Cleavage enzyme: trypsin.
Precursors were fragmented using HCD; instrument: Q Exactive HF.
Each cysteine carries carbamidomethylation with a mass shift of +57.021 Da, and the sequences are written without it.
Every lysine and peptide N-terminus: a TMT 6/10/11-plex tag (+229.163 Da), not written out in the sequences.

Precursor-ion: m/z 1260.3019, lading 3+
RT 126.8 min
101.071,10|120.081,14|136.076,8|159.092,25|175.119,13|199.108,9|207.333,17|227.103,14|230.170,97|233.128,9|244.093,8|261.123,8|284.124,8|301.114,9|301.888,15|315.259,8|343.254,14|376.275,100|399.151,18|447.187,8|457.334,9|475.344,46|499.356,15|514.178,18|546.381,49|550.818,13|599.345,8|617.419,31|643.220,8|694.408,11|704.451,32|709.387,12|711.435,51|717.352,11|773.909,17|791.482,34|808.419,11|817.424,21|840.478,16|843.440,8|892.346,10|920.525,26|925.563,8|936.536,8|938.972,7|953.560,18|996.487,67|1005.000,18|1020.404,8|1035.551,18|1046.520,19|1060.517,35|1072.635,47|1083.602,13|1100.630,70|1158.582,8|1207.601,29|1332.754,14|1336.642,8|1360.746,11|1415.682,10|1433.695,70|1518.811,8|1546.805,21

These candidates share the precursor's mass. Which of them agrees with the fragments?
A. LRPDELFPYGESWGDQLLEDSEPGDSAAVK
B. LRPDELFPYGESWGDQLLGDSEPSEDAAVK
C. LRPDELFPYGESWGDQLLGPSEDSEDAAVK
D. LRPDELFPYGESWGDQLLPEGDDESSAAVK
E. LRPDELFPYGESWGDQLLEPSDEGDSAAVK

Best fit: D
The b and y ions that match come to 23 for A, 22 for B, 22 for C, 28 for D and 24 for E.

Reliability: very strong
Ions assigned: [(101.071, "imm. Q"), (120.081, "imm. F"), (136.076, "imm. Y"), (159.092, "imm. W"), (199.108, "internal PE-CO"), (227.103, "internal PE"), (230.170, "cleaved tag"), (233.128, "internal PY-CO"), (244.093, "internal DQ"), (261.123, "internal PY"), (284.124, "internal PEG"), (301.114, "internal GDQ"), (315.259, "a1"), (343.254, "b1"), (376.275, "y1"), (399.151, "internal PEGD"), (447.187, "internal PYGE"), (457.334, "y2-H2O"), (475.344, "y2"), (499.356, "b2"), (514.178, "internal PEGDD"), (546.381, "y3"), (550.818, "b7 2+"), (599.345, "b8 2+"), (617.419, "y4"), (643.220, "internal PEGDDE"), (694.408, "b4-NH3"), (704.451, "y5"), (709.387, "b10 2+"), (711.435, "b4"), (717.352, "y12 2+"), (773.909, "b11 2+"), (791.482, "y6"), (808.419, "b12-H2O 2+"), (817.424, "b12 2+"), (840.478, "b5"), (920.525, "y7"), (925.563, "a6"), (936.536, "b6-NH3"), (938.972, "b14 2+"), (953.560, "b6"), (996.487, "b15 2+"), (1035.551, "y8"), (1060.517, "b16 2+"), (1072.635, "a7"), (1083.602, "b7-NH3"), (1100.630, "b7"), (1207.601, "y10"), (1332.754, "a9"), (1336.642, "y11"), (1360.746, "b9"), (1415.682, "y12-H2O"), (1433.695, "y12"), (1518.811, "a11"), (1546.805, "b11")]